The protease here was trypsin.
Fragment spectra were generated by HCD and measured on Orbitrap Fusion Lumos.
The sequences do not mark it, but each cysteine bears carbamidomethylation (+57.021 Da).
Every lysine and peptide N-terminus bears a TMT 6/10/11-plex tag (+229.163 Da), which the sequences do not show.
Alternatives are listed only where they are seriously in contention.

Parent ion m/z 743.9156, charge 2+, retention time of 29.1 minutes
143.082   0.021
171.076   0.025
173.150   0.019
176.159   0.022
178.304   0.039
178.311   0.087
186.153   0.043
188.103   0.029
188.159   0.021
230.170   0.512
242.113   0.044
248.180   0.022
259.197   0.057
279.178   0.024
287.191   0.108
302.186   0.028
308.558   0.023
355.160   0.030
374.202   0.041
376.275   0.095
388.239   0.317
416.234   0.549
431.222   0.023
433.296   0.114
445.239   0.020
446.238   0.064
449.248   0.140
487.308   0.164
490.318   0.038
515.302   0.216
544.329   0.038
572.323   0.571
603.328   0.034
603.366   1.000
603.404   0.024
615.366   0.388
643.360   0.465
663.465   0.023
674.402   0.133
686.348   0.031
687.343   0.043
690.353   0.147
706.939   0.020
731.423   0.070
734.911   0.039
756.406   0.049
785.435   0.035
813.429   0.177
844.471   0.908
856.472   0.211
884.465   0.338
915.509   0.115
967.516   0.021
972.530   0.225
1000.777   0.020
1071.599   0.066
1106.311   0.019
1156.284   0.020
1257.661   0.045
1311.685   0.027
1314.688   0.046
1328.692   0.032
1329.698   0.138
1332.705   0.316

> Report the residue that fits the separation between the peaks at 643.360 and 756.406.
Here the gap is 113.046, a match for proline (P) with oxidation with its residue mass of 113.048.

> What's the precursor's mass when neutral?
Computed: 1485.817 Da. Method: (m/z − 1.00728) × 2.

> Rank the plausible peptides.
* GEVGAP[+15.9949]GAP[+15.9949]GGK 90%

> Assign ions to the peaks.
ion	m/z
y4+	603.366
y7+	844.471
b4+	572.323
b2+	416.234
whole tag	230.170
b5+	643.360
a5+	615.366
b8+	884.465
a2+	388.239
y9+	972.530
b3+	515.302
a8+	856.472
b7+	813.429
a3+	487.308
y5+	674.402
y8+	915.509
y2+	433.296
b1+	287.191
y1+	376.275
y6+	731.423
y10+	1071.599
a1+	259.197
b6+	756.406
internal-GAP[+15.9949]	242.113
parent-H2O++	734.911
y3+	490.318
a4+	544.329
a7+	785.435
internal-P[+15.9949]GAP[+15.9949]	355.160
internal-P[+15.9949]G	171.076
internal-P[+15.9949]G-CO	143.082

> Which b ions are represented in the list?
b1, b2, b3, b4, b5, b6, b7 and b8.

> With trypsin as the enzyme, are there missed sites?
It has none.

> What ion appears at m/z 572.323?
The ion observed at m/z 572.323 is b4+. It represents the first 4 residues (GEVG), charge 1+.

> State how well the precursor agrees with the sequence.
-1.8 ppm, based on a calculated m/z of 743.9169.